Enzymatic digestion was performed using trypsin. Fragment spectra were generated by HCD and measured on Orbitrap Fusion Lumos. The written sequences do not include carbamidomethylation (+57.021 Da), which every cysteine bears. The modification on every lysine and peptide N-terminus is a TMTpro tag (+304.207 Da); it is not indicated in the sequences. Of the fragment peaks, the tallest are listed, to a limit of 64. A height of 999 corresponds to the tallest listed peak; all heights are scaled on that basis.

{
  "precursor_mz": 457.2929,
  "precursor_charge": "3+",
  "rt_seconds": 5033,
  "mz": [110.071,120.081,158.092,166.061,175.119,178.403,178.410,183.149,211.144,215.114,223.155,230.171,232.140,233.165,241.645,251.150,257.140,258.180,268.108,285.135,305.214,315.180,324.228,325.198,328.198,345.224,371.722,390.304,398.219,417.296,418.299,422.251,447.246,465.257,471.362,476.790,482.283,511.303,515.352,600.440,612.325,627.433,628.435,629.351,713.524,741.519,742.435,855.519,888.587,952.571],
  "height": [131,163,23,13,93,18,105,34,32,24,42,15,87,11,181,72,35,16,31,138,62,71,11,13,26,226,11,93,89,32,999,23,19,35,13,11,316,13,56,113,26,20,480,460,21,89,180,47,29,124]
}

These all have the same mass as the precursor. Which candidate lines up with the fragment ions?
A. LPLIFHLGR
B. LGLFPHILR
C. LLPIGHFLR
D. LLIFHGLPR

Selected: A, LPLIFHLGR. Ion types: b and y; matched: 17 for A, 4 for B, 10 for C and 4 for D.

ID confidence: 99%
Fragment assignments: 110.07 = immonium H | 120.08 = immonium F | 158.09 = y1-NH3 | 175.12 = y1 | 183.15 = int PL-CO | 211.14 = int PL | 215.11 = y2-NH3 | 223.16 = int HL-CO | 232.14 = y2 | 241.65 = y4^2 | 251.15 = int HL | 257.14 = int FH-CO | 285.14 = int FH | 305.21 = cleaved tag | 315.18 = y5^2 | 324.23 = int PLI | 328.20 = y3-NH3 | 345.22 = y3 | 371.72 = y6^2 | 390.30 = a1 | 398.22 = int IFH | 418.30 = b1 | 465.26 = y4-NH3 | 476.79 = y8^2 | 482.28 = y4 | 511.30 = int LIFH | 515.35 = b2 | 600.44 = a3 | 612.33 = y5-NH3 | 628.44 = b3 | 629.35 = y5 | 713.52 = a4 | 741.52 = b4 | 742.44 = y6 | 855.52 = y7 | 888.59 = b5 | 952.57 = y8